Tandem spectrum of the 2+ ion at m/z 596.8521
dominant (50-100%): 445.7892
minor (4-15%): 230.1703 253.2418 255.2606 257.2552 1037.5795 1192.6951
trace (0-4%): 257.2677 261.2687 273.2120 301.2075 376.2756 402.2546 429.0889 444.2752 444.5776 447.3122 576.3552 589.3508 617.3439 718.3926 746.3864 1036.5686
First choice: (+229.16)-ATSQEAK(+229.16)
Confidence in the match: 90%
Next best: none in contention
Mods: a TMT 6/10/11-plex tag on the N-terminus and a TMT 6/10/11-plex tag on K7 | Molecular formula: C45[13C]8H91N11[15N]2O17 | Theoretical neutral mass: 1191.6865 Da | Precursor error: +2.6 ppm | Intensity explained: 20% | Bond coverage: 5 of 6 | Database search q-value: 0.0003 | Protein match: Vitamin D 25-hydroxylase (A0A3Q2DR26) | Observed mass: 1191.690 Da
Explained peaks: y1 376.2756, y2 447.3122, y3 576.3552, b1 301.2075, b2 402.2546, b4 617.3439, b5 746.3864, a1 273.2120, a4 589.3508, a5 718.3926, prec 1192.6951, intact tag 230.1703

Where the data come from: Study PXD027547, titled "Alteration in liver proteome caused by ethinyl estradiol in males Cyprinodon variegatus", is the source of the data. Biological source: Cyprinodon variegatus. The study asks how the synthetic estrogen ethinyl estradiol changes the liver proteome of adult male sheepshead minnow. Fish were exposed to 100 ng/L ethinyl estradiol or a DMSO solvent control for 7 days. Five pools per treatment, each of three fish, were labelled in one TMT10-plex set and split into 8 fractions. Sample conditions: run type: fraction series; material: liver; sex: male; TMT mix: 5 ethinyl estradiol 100 ng/L pools and 5 solvent control (DMSO) pools; time: 7 days exposure. Protein cleavage by trypsin. Data were collected on LTQ Orbitrap Elite.